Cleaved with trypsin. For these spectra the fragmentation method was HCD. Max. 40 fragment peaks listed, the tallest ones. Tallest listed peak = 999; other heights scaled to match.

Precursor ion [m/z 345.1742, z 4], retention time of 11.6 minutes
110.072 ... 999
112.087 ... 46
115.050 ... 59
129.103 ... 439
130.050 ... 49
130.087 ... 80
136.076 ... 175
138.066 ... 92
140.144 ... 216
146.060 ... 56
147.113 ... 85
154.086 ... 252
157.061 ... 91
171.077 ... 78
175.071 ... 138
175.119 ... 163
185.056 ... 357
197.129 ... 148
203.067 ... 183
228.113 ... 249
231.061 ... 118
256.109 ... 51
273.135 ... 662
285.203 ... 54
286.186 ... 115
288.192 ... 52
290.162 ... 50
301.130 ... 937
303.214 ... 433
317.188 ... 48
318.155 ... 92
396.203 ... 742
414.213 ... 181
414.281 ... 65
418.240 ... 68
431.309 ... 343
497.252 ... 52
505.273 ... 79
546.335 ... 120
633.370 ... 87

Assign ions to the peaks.
147.113: y1, 303.214: y2, 431.309: y3, 546.335: y4, 633.370: y5, 317.188: y5^2, 301.130: b2, 414.213: b3, 129.103: y1-18, 130.087: y1-17, 285.203: y2-18, 286.186: y2-17, 414.281: y3-17, 396.203: b3-18, 497.252: b4-18, 273.135: a2, 175.071: internal DS-28, 185.056: internal DS-18, 203.067: internal DS, 231.061: internal DD, 110.072: immonium H, 112.087: immonium R-17, 136.076: immonium Y

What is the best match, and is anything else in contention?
{"HYLTDDSDKRK": "99%"}

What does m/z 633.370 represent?
m/z: 633.370 | Ion: y5 | Description: the last 5 residues (SDKRK), charge 1+

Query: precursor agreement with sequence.
Error in ppm: -0.5 (calculated m/z 345.1744).